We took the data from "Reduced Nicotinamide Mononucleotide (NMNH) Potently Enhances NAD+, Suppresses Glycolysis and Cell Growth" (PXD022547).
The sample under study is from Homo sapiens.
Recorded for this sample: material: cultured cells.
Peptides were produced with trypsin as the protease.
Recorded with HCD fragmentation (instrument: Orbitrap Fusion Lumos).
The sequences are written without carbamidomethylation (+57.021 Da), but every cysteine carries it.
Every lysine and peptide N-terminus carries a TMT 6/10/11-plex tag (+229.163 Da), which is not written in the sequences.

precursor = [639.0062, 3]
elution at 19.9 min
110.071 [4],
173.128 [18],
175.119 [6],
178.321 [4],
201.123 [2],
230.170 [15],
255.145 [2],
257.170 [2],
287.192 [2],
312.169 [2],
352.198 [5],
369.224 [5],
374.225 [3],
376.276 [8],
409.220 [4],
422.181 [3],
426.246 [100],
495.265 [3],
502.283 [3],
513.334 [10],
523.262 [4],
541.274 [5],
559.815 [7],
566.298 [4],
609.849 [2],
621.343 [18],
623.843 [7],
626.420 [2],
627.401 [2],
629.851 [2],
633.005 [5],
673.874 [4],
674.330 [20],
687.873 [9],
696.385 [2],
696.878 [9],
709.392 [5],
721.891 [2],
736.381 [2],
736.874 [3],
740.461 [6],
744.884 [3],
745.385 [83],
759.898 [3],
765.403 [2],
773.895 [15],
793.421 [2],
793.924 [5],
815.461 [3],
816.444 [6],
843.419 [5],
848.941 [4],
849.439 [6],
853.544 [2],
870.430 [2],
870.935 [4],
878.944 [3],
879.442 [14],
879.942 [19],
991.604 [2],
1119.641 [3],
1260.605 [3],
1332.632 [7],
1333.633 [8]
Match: GSQGDSKQQN(deam)GPPR (prob. 99%)
PTMs: deamidation on N10 | Precursor mass error: +0.4 ppm | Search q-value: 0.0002 | Protein match: PDZ and LIM domain protein 5 (PDLIM5, Q96HC4) | Location: 227-240 | Protein's organism: Homo sapiens
Annotation: 175.119 -> y1 | 230.170 -> whole tag | 255.145 -> y2-NH3 | 287.192 -> b1 | 352.198 -> y3-NH3 | 369.224 -> y3 | 374.225 -> b2 | 409.220 -> y4-NH3 | 426.246 -> y4 | 502.283 -> b3 | 541.274 -> y5 | 559.815 -> b7++ | 621.343 -> y9++ | 623.843 -> b8++ | 633.005 -> p-H2O+++ | 674.330 -> b5 | 687.873 -> b9++ | 736.381 -> b10-H2O++ | 736.874 -> b10-NH3++ | 745.385 -> b10++ | 773.895 -> b11++